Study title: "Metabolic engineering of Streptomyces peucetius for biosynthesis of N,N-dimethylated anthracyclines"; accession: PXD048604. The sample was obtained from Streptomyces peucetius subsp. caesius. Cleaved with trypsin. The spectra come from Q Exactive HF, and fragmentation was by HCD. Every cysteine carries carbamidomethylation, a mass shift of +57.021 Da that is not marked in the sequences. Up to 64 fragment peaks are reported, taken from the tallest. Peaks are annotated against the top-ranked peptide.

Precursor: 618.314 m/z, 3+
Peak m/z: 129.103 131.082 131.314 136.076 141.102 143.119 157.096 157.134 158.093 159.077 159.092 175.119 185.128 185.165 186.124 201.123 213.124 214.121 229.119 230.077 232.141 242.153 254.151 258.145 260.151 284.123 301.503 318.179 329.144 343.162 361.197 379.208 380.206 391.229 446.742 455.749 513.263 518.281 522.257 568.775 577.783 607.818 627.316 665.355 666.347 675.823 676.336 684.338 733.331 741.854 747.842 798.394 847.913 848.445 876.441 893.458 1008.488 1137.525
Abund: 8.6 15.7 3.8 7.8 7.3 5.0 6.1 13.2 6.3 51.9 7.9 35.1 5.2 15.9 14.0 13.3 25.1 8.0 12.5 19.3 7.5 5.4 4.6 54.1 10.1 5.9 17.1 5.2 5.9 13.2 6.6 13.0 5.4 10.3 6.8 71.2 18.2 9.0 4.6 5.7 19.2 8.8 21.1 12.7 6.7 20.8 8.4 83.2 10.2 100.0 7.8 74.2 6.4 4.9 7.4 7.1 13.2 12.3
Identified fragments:
ion	m/z
internal GV-CO	129.10
a2	131.08
internal GV	157.10
y1-NH3	158.09
b2	159.08
y1	175.12
internal NV-CO	186.12
internal LD-CO	201.12
internal NV	214.12
internal LD	229.12
internal DN	230.08
y2	232.14
b3	258.15
internal DNV	329.14
internal LDN	343.16
y3-H2O	361.20
y3	379.21
y6(2+)	391.23
y7-H2O(2+)	446.74
y7(2+)	455.75
y8(2+)	513.26
y4-NH3	518.28
y9-H2O(2+)	568.78
y9(2+)	577.78
y10(2+)	627.32
y5-NH3	665.36
y11-NH3(2+)	675.82
y11(2+)	684.34
y12(2+)	741.85
y13(2+)	798.39
y15(2+)	876.44
y7-NH3	893.46
y8-NH3	1008.49
y9-NH3	1137.53
ID: TGVLDNVEDEVFRFGR [0.99]
Elemental formula: C81H125N23O27
Monoisotopic mass: 1851.9115 Da
Measured neutral mass: 1851.920 Da
Order not shown by the fragments: V11-R13